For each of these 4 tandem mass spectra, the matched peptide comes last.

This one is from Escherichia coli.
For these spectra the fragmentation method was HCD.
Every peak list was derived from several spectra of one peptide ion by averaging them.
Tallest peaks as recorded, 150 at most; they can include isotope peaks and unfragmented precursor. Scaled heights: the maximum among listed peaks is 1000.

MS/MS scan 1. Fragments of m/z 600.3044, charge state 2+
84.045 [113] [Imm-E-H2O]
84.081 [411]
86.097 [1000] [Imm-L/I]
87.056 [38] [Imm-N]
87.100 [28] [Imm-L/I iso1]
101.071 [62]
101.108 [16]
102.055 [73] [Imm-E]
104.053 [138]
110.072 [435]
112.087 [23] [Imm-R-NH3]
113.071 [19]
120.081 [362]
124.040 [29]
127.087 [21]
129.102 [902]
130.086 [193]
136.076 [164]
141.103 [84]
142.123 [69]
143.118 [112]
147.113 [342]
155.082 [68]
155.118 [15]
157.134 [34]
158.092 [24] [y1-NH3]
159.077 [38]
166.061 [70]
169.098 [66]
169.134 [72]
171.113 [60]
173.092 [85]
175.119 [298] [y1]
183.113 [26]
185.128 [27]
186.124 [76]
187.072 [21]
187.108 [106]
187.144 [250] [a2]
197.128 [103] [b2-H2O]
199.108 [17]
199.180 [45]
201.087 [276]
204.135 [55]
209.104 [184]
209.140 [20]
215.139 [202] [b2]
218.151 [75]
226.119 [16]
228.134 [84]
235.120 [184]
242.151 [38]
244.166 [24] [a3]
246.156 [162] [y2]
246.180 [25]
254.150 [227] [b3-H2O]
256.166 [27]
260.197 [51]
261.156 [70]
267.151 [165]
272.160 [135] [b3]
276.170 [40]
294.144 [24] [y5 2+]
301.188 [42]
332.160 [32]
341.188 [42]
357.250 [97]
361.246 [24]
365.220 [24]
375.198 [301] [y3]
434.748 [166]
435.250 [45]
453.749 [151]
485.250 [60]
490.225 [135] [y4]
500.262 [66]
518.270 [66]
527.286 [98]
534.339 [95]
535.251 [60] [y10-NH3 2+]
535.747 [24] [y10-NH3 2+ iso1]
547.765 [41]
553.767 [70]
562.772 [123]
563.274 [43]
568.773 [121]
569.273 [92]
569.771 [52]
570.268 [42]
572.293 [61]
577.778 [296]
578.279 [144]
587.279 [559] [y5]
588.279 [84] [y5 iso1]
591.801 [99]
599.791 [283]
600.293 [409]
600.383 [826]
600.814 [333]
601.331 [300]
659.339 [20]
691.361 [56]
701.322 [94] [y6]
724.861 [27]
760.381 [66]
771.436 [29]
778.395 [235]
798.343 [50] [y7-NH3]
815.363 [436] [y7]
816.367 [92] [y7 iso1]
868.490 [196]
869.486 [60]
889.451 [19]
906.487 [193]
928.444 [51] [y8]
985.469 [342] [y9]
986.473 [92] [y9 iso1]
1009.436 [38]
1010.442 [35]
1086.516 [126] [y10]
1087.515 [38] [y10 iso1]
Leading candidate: ITGINNPS[+27.9949]EAR (0.99)

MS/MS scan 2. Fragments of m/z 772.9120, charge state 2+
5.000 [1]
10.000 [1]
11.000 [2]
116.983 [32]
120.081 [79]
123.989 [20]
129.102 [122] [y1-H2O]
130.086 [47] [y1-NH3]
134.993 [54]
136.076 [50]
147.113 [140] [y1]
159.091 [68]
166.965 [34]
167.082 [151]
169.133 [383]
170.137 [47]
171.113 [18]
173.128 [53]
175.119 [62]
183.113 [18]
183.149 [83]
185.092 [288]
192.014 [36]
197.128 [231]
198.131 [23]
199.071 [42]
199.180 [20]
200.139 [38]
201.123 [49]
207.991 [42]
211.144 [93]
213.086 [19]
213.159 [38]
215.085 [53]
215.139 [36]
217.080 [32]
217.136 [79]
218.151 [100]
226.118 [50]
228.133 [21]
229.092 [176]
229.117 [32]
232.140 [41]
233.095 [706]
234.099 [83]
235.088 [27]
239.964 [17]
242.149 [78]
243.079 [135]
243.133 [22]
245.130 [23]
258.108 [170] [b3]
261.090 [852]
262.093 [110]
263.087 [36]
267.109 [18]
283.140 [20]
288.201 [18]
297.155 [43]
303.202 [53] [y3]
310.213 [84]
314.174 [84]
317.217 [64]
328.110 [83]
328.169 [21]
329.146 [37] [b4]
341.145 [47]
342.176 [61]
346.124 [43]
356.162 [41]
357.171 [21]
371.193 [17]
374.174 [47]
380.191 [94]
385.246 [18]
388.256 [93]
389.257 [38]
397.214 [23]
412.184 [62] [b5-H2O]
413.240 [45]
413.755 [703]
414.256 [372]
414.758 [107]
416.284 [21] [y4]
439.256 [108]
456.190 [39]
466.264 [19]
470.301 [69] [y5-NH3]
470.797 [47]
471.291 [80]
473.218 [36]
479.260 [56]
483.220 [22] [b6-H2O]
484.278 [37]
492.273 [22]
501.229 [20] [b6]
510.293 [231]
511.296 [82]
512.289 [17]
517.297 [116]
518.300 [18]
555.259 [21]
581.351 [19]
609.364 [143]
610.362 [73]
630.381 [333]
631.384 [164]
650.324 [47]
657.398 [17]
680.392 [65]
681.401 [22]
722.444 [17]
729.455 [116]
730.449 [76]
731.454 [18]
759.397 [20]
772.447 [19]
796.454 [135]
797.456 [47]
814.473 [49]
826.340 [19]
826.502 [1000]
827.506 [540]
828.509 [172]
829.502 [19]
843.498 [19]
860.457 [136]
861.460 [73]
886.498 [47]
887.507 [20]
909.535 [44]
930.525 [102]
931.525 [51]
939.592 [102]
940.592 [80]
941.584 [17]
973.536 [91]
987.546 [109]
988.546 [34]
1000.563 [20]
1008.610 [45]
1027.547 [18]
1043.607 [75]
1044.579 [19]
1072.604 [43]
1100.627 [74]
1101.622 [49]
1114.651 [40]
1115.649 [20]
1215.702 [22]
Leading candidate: ADAATAISELN[+0.9840]ALGVK (0.90)
Protein: Zinc/cadmium/lead-transporting P-type ATPase (zntA, P37617) | Taxon: Escherichia coli
Another precursor seems to contribute: GGNLMVLPLDQM[+15.9949]LK/2 at m/z 772.91, with b3 229.092, b4 342.176, b5 473.218, y5 650.324, y7 860.457, y8 973.536, y9 1072.604

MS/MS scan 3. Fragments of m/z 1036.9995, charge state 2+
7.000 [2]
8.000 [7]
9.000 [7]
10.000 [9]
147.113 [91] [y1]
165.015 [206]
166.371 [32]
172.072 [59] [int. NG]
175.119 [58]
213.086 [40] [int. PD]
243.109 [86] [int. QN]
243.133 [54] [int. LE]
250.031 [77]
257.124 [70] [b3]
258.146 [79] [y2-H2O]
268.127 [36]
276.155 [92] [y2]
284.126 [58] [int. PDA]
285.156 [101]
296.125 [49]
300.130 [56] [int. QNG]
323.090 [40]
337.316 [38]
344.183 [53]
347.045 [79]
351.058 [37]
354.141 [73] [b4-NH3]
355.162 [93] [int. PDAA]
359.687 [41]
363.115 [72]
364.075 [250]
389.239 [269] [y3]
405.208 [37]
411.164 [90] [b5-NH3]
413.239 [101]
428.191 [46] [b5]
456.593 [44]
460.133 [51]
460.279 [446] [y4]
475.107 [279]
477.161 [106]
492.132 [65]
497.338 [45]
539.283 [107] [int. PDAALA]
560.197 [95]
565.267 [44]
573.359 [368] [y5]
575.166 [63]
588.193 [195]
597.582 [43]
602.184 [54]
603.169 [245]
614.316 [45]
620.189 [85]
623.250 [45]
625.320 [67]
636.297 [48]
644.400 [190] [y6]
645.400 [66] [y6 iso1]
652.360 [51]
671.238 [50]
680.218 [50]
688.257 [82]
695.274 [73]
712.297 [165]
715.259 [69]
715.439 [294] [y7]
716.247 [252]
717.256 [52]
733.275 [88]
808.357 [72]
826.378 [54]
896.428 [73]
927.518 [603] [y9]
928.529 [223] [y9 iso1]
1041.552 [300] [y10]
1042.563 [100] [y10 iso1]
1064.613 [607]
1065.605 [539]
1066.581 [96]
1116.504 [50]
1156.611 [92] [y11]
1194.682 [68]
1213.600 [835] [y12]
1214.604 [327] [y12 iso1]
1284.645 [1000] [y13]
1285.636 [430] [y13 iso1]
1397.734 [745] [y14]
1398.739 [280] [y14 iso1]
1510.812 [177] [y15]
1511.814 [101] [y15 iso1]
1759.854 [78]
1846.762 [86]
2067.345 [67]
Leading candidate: GAQNGC[+31.9898]IIAGDNPDAALALEK (0.99)
Protein: Carbamoyl phosphate synthase small chain (carA, P0A6F1) | Taxon: Escherichia coli

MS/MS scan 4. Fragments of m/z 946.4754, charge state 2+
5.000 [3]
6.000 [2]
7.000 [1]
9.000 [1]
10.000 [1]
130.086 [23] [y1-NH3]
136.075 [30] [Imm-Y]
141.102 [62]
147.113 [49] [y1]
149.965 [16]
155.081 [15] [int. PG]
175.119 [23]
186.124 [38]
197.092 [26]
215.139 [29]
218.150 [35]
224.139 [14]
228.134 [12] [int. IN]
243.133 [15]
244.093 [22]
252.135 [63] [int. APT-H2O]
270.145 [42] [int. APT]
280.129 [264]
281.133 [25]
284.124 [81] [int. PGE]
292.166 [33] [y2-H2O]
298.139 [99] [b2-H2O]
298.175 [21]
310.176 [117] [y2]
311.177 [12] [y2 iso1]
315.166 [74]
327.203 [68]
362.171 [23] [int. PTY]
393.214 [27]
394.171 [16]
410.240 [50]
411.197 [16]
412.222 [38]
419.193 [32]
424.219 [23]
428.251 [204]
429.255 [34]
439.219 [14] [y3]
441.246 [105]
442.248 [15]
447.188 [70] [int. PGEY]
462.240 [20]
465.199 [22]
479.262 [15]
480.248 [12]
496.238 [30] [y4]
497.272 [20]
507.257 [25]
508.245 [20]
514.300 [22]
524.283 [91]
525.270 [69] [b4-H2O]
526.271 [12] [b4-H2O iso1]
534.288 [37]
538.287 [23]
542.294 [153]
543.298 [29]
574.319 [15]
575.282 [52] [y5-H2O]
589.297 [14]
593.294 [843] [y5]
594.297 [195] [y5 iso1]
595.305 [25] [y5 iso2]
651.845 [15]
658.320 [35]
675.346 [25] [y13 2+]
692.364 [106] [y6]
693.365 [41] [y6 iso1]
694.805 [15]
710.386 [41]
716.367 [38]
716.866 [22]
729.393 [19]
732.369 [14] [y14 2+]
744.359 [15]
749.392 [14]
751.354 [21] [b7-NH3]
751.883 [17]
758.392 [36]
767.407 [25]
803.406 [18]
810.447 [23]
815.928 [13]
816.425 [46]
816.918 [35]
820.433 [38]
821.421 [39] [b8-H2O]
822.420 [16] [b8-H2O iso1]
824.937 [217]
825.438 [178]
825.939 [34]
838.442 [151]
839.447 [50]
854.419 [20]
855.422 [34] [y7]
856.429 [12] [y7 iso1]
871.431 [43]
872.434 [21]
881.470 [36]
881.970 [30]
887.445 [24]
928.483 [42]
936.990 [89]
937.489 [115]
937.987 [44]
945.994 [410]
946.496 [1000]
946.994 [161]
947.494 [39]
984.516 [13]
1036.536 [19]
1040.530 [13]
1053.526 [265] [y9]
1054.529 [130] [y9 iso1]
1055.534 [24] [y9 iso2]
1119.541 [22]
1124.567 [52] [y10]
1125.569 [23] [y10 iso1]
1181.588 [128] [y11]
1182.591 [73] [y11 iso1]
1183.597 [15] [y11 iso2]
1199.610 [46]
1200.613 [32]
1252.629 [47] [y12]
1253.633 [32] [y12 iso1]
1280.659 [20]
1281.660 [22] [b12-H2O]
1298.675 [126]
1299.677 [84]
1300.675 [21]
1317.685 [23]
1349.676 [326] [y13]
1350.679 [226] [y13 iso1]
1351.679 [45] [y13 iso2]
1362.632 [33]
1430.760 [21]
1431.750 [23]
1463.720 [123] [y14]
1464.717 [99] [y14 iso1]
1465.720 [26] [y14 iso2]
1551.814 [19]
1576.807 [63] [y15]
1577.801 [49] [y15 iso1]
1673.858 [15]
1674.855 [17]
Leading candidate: EK[+58.0055]INPAGAPTYVPGEYK (0.99)
Protein: Trigger factor (tig, P0A850) | Taxon: Escherichia coli